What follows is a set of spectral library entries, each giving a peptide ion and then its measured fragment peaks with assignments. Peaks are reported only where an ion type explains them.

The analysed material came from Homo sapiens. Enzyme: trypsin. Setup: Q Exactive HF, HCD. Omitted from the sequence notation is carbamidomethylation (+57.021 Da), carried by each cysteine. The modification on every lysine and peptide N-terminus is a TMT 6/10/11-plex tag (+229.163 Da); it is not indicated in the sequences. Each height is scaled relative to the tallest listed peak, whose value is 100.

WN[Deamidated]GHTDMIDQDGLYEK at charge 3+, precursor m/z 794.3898
110.072	27	imm(H)
136.076	19	imm(Y)
159.092	3	imm(W)
229.118	3	internal-ID
230.170	58	tag ion
244.093	4	internal-DQ
359.120	3	internal-DQD
363.182	19	b4^2
376.276	43	y1
404.701	8	b5-H2O^2
411.162	3	internal-N[Deamidated]GHT
413.706	6	b5^2
416.250	9	b1
449.206	9	internal-DGLY
462.214	30	b6-H2O^2
471.220	100	b6^2
487.308	5	y2-H2O
505.318	25	y2
527.735	4	b7-H2O^2
531.277	29	b2
536.739	8	b7^2
588.298	23	b3
641.790	3	b9-H2O^2
650.795	5	b9^2
668.382	32	y3
697.361	4	a4
725.356	6	b4
781.465	3	y4
838.488	18	y5
941.432	11	b6
953.513	7	y6
1064.544	3	y7-NH3
1072.470	4	b7
1081.572	3	y7
1196.600	4	y8
Reliability: firm, 99%

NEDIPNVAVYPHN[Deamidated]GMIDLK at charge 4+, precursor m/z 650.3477
110.072	17	imm(H)
136.076	14	imm(Y)
143.118	2	internal-VA-CO
171.113	3	internal-VA
184.108	3	internal-PN-CO
186.124	2	internal-NV-CO
207.124	7	internal-PH-CO
212.103	26	internal-PN
214.119	3	internal-NV
230.170	17	tag ion
235.119	21	internal-PH
253.093	4	internal-HN[Deamidated]
285.156	3	internal-NVA
311.171	6	internal-PNV
344.213	5	b1
350.146	3	internal-PHN[Deamidated]
376.276	23	y1
382.208	2	internal-PNVA
445.261	3	a2
473.256	9	b2
489.360	26	y2
538.208	2	internal-PHN[Deamidated]GM
570.306	3	y8-H2O^2
579.314	8	y8^2
588.283	100	b3
604.387	14	y3
627.840	6	y9^2
673.371	5	a4
701.367	32	b4
717.471	6	y4
848.512	3	y5
905.533	14	y6
912.463	12	b6
1002.549	2	y7-H2O
1020.560	18	y7
1157.618	3	y8
1254.673	3	y9
Reliability: firm, 99%

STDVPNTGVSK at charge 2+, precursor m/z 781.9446
212.103	4	internal-PN
230.170	52	tag ion
289.207	3	a1
313.151	2	internal-PNT
317.202	8	b1
370.172	2	internal-PNTG
376.276	12	y1
390.256	2	a2
418.250	4	b2
463.308	22	y2
515.266	3	b3-H2O
533.277	100	b3
562.376	4	y3
604.351	4	a4
619.398	9	y4
632.345	20	b4
702.434	2	y5-H2O
720.446	9	y5
817.461	1	y6-NH3
834.488	5	y6
843.440	3	b6
913.530	3	y7-H2O
914.519	1	y7-NH3
916.491	2	a7
931.541	33	y7
944.488	2	b7
1001.510	3	b8
1030.611	9	y8
1145.635	2	y9
Reliability: firm, 99%

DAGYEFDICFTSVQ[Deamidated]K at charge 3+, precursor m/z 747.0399
120.081	100	imm(F)
133.043	15	imm(C(cam))
136.076	28	imm(Y)
201.123	18	internal-DI-CO
229.118	6	internal-DI
230.170	82	tag ion
263.102	9	internal-FD
345.196	10	b1
376.276	86	y1
416.235	6	b2
473.256	42	b3
487.308	8	y2-H2O
505.318	47	y2
604.388	9	y3
608.325	9	a4
636.319	22	b4
691.419	15	y4
737.366	6	a5
765.361	36	b5
792.466	13	y5
912.428	7	b6
1027.457	58	b7
Reliability: firm, 99%

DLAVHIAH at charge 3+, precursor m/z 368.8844
110.072	100	imm(H)
138.066	2	y1-H2O
156.077	52	y1
209.103	8	y2-H2O
223.155	18	internal-HI-CO
227.114	24	y2
230.170	3	tag ion
237.134	6	internal-VH
239.132	11	y4^2
251.150	11	internal-HI
308.171	3	internal-AVH
322.187	5	y3-H2O
340.198	8	y3
345.196	20	b1
350.219	3	internal-VHI
421.256	1	internal-LAVH
430.288	11	a2
458.283	36	b2
477.257	2	y4
501.326	8	a3
529.321	34	b3
600.395	3	a4
628.389	13	b4
Reliability: firm, 99%

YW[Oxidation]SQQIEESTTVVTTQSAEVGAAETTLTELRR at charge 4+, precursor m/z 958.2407
136.076	5	imm(Y)
173.129	7	internal-TV-CO
175.119	24	y1
201.087	5	internal-AE
201.123	12	internal-TV
213.087	8	internal-ET-H2O
216.098	5	internal-SQ
230.170	48	tag ion
231.097	5	internal-ET
241.082	10	internal-EE-H2O
243.134	9	internal-IE
259.093	12	internal-EE
288.119	7	internal-SAE
365.239	23	a1
393.233	100	b1
444.304	7	y3
595.308	12	b2
659.361	9	y12^2
682.339	12	b3
708.893	11	y13^2
709.395	11	y13^2 13C
782.406	6	a4
808.933	6	y15^2
810.398	22	b4
852.450	14	y16^2
907.968	8	y17-NH3^2
910.461	8	a5
916.478	11	y17^2
920.446	10	b5-H2O
938.457	47	b5
967.002	11	y18^2
967.503	15	y18^2 13C
972.550	6	y8-NH3
989.573	5	y8
1017.527	24	y19^2
1051.541	17	b6
1067.061	28	y20^2
1116.596	8	y21^2
1117.095	15	y21^2 13C
1172.625	6	y10-NH3
1180.583	12	b7
1300.686	15	y12-NH3
1309.625	8	b8
Reliability: good, 90%